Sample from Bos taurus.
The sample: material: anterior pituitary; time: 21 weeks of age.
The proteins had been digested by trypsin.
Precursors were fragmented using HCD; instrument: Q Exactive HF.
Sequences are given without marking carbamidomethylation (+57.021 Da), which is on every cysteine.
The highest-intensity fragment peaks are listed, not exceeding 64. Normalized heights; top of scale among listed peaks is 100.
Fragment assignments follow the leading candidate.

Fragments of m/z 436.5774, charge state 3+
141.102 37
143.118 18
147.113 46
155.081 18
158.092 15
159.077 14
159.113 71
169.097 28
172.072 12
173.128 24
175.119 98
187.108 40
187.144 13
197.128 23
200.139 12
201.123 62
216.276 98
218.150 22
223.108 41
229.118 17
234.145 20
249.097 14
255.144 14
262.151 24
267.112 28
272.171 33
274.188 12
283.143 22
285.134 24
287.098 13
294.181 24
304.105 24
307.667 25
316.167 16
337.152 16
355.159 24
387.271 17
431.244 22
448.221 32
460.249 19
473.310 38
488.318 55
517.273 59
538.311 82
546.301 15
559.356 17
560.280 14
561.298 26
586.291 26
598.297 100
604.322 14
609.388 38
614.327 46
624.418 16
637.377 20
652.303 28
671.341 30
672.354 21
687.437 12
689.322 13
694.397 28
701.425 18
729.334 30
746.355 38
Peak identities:
  175.12 y1
  272.17 y2
  460.25 y4
  517.27 y5
  614.33 y6
  307.67 y6++
  671.34 y7
  538.31 b6
  637.38 b7
  694.40 b8
  158.09 y1-NH3
  255.14 y2-NH3
Candidates, best first:
* RGPLGGVGPGSTPR [almost certain]
Precursor error: -0.2 ppm; Intensity explained: 25%; Backbone bonds with an ion: 7 of 13; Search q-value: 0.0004; Protein: Nuclear pore complex protein Nup133 (NUP133, F1MM55); Residues whose order the peaks leave open: R1-G6, S11-T12
Further peaks fit a co-eluting peptide: ASLHGGEPATIVR (3+, m/z 436.57): b2 159.08, y2 274.19, y3 387.27, y4 488.32, y5 559.36, b7 652.30